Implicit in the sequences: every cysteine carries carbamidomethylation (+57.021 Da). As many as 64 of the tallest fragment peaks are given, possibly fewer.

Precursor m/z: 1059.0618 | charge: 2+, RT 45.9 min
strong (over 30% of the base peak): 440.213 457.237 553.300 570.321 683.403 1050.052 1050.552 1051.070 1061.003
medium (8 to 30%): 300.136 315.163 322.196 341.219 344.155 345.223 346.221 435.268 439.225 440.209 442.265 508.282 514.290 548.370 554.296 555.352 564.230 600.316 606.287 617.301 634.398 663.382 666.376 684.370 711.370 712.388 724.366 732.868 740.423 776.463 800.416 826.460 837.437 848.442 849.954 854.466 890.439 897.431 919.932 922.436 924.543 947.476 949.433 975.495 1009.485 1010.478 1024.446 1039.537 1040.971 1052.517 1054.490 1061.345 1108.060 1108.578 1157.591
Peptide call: QSQILLGNGSDEVLDLLFR [secure, 99%]
Formula: C93H153N25O31 | Mass error: -3.5 ppm | Share of listed intensity explained: 45% | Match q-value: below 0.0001 | Protein: Histidinol-phosphate aminotransferase (hisC, A0A444VYP8) | Neutral mass: 2116.109 Da | Residues the ladder does not order: Q1-Q3, G9-V13, D15-L16, L17-R19
Assignments: b3 = 344.155 | y3 = 435.268 | b4-H2O = 439.225 | b4-NH3 = 440.213 | SQIL internal = 442.265 | b4 = 457.237 | b5-NH3 = 553.300 | b5 = 570.321 | y5 = 663.382 | b6-NH3 = 666.376 | b6 = 683.403 | b7 = 740.423 | y6 = 776.463 | b8-NH3 = 837.437 | b8 = 854.466 | precursor-H2O²⁺ = 1050.052 | precursor-NH3²⁺ = 1050.552

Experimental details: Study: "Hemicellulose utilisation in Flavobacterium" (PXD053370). The specimen is from Flavobacterium sp. F52. Protease for the digest: trypsin. Tandem mass spectra were obtained on Orbitrap Fusion.